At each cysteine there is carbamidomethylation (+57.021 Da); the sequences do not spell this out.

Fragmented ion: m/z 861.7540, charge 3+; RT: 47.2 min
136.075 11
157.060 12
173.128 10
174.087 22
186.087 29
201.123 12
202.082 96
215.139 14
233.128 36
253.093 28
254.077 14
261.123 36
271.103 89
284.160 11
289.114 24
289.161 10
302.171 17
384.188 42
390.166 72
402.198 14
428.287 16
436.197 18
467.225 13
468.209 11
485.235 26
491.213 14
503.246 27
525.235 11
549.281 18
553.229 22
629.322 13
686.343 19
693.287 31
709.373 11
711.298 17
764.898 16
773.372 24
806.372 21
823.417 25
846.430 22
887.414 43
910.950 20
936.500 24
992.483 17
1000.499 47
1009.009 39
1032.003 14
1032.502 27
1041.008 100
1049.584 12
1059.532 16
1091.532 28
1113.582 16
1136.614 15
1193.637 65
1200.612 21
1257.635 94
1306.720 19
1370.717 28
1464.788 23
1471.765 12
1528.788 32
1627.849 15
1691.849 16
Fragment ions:
289.161 y2
436.197 y3
549.281 y4
686.343 y5
773.372 y6
887.414 y7
1000.499 y8
1113.582 y9
1200.612 y10
1257.635 y11
629.322 y11²⁺
1370.717 y12
1471.765 y13
1528.788 y14
764.898 y14²⁺
1691.849 y15
846.430 y15²⁺
910.950 y16²⁺
992.483 y17²⁺
1041.008 y18²⁺
1091.532 y19²⁺
202.082 b2
289.114 b3
402.198 b4
503.246 b5
709.373 y6-CH4SO
823.417 y7-CH4SO
936.500 y8-CH4SO
1049.584 y9-CH4SO
1136.614 y10-CH4SO
1193.637 y11-CH4SO
1306.720 y12-CH4SO
1464.788 y14-CH4SO
1627.849 y15-CH4SO
1009.009 y18-CH4SO²⁺
1032.003 y18-H2O²⁺
1032.502 y18-NH3²⁺
1059.532 y19-CH4SO²⁺
271.103 b3-H2O
384.188 b4-H2O
485.235 b5-H2O
174.087 a2
173.128 int(SL-CO)
201.123 int(SL)
215.139 int(LT)
233.128 int(PY-CO)
261.123 int(PY)
284.160 int(SLT-H2O)
302.171 int(SLT)
390.166 int(PYE)
491.213 int(TPYE)
553.229 int(PYEY)
711.298 int(PYEYGT)
136.075 Imm-Y
Top hit: NSSLTPYEYGTIGSLLNSHLM[+15.9949]NR
Assignment confidence: near certain
Other candidates: n/a
PTMs: oxidation on M21; Precursor error: -1.3 ppm; Cleavages seen: 20 of 22; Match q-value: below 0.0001; Measured neutral mass: 2582.240 Da

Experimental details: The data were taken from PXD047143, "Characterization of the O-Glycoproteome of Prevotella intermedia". The sample originates from Prevotella intermedia ATCC 25611 = DSM 20706. Experimental condition: strain: ATCC 25611. Proteolysis was carried out with trypsin. Tandem mass spectra were obtained on Orbitrap Fusion Lumos.